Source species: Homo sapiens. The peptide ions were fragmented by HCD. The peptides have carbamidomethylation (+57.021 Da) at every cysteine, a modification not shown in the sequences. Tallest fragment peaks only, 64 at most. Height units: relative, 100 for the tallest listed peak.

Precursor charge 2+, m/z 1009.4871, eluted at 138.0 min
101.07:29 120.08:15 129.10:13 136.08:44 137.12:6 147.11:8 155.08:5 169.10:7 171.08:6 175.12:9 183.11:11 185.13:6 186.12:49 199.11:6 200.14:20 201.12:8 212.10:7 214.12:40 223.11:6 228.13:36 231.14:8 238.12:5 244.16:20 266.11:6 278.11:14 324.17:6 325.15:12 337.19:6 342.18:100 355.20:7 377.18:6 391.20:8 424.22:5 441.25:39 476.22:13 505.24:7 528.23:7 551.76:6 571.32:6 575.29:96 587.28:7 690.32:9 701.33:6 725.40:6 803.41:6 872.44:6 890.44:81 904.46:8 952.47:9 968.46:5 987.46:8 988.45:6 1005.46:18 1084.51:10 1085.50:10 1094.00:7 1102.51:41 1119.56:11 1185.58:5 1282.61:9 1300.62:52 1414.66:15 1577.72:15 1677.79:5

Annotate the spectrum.
476.22  y3
575.29  y4
690.32  y5
890.44  y7
1005.46  y8
1102.51  y9
551.76  y9++
1300.62  y11
1414.66  y12
1577.72  y13
952.47  y16++
214.12  b2
342.18  b3
441.25  b4
987.46  y8-H2O
1084.51  y9-H2O
1085.50  y9-NH3
1282.61  y11-H2O
324.17  b3-H2O
325.15  b3-NH3
424.22  b4-NH3
587.28  b5-NH3
701.33  b6-NH3
186.12  a2
183.11  int SL-H2O
199.11  int PT
200.14  int VQ-CO
201.12  int SL
212.10  int NP
228.13  int VQ
278.11  int YN
377.18  int VYN
391.20  int QVY
505.24  int QVYN
528.23  int PN[Deamidated]SLD
101.07  imm. Q
136.08  imm. Y

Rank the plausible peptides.
NVQVYNPTPN[Deamidated]SLDVRWD
Certainty: 99%
Other candidates: none found

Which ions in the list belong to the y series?
y3, y4, y5, y7, y8, y9, y11, y12, y13 and y16.

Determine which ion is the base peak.
m/z 342.18 is due to b3, that is, the first 3 residues (NVQ), charge 1+.

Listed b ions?
b2, b3 and b4.